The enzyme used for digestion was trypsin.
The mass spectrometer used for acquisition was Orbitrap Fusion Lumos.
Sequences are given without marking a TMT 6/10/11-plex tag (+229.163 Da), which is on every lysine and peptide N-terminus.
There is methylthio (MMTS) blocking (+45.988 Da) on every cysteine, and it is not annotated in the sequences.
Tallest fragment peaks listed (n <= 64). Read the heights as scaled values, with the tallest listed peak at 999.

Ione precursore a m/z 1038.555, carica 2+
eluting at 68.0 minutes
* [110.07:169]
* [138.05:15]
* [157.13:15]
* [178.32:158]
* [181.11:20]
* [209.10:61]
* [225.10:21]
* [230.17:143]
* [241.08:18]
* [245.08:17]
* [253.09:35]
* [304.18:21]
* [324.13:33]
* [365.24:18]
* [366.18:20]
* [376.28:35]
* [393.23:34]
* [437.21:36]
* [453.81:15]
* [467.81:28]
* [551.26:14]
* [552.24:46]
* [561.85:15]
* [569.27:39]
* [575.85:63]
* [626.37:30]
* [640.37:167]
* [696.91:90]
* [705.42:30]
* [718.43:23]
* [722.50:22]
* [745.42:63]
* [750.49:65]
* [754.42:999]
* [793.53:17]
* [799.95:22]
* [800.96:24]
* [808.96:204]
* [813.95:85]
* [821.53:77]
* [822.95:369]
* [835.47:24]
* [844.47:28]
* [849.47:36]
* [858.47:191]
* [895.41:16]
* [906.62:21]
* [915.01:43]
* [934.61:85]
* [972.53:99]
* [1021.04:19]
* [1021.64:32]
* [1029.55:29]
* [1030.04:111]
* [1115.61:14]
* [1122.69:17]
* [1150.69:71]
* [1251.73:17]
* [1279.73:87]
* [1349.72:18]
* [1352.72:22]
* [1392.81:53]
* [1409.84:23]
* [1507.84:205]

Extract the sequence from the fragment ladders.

Neutral mass 2075.095 Da (precursor m/z 1038.555, 2+).

The b ions, taken from the N-terminus, build up from a proton (1.007):
b1 393.23: +392.22 = Y with the terminal +229.16
b2 750.49: +357.26 = K(+229.16)
b3 821.53: +71.04 = A
b4 934.61: +113.08 = L/I
b5 1021.64: +87.03 = S
b6 1150.69: +129.05 = E
b7 1279.73: +129.04 = E
b8 1392.81: +113.08 = L/I
b9 1507.84: +115.03 = D
From the end of the b ladder to the whole peptide (MH+, less water): 550.25 = residues not identified by this step

Result: YKALSEELD[gap 550.25], incomplete where a mass is shown. Each L may be isoleucine.

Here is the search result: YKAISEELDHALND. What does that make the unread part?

550.25 Da is HALND, whose residues add up to 550.250.
Calculated mass 2075.094 Da; observed 2075.095 Da.

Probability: 0.99
Fragment ions: y5 at 569.27, b1 at 393.23, b2 at 750.49, b3 at 821.53, b4 at 934.61, b5 at 1021.64, b6 at 1150.69, b7 at 1279.73, b7^2 at 640.37, b8 at 1392.81, b8^2 at 696.91, b9 at 1507.84, b9^2 at 754.42, b10^2 at 822.95, b11^2 at 858.47, b12^2 at 915.01, y5-H2O at 551.26, y5-NH3 at 552.24, b9-H2O^2 at 745.42, b10-H2O^2 at 813.95, b11-H2O^2 at 849.47, a1 at 365.24, a2 at 722.50, a3 at 793.53, a4 at 906.62, a6 at 1122.69, a7 at 1251.73, prec-H2O^2 at 1029.55, prec-NH3^2 at 1030.04, internal-HA-CO at 181.11, internal-HA at 209.10, internal-DH-CO at 225.10, internal-DH at 253.09, internal-DHA at 324.13, internal-LDH at 366.18, internal-LDHA at 437.21, immonium H at 110.07, cleaved tag at 230.17